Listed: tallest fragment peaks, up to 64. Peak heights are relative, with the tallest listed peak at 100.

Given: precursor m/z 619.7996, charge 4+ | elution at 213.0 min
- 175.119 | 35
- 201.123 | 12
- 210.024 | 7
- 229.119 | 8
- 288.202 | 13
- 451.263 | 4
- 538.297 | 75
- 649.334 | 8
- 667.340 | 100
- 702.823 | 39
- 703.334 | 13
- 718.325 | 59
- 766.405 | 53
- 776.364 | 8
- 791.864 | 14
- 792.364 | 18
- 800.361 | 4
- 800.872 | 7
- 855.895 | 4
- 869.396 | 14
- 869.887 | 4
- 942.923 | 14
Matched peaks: 175.119 [y1 +R]; 288.202 [y2 +L]; 451.263 [y3 +Y]; 538.297 [y4 +S]; 667.340 [y5 +E]; 766.405 [y6 +V]; 718.325 [b12^2]; 791.864 [b13^2 +F]; 855.895 [b14^2 +Q]; 649.334 [y5-18]; 703.334 [b6-18]; 201.123 [internal VE-28]; 229.119 [internal VE]; 792.364 [b13^2 iso1]
Sequences that fit:
1. SDKLNYDFHSVEFQVESYLR (fairly confident, 90%)
Modified residues: none | Precursor mass error: -0.5 ppm | Intensity explained: 81% | Cleavages seen: 8 of 19 | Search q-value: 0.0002 | From protein: Homoserine O-succinyltransferase (metXS, Q88CT3) | Protein's organism: Pseudomonas putida | Precursor neutral mass: 2475.169 Da | Residues the ladder does not order: S1-E12

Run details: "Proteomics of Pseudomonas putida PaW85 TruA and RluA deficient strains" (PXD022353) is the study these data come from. Biological source: Pseudomonas putida KT2440. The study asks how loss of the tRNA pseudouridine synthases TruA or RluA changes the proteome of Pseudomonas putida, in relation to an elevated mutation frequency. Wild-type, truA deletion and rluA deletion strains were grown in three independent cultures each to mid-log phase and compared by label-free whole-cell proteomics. Experimental condition: strain: PaW85 (KT2440 isogenic); material: whole cells; genotype: wild type; medium: M9 glucose + casamino acids; time: mid-log phase. The protease here was trypsin. The instrument in this experiment was LTQ Orbitrap XL.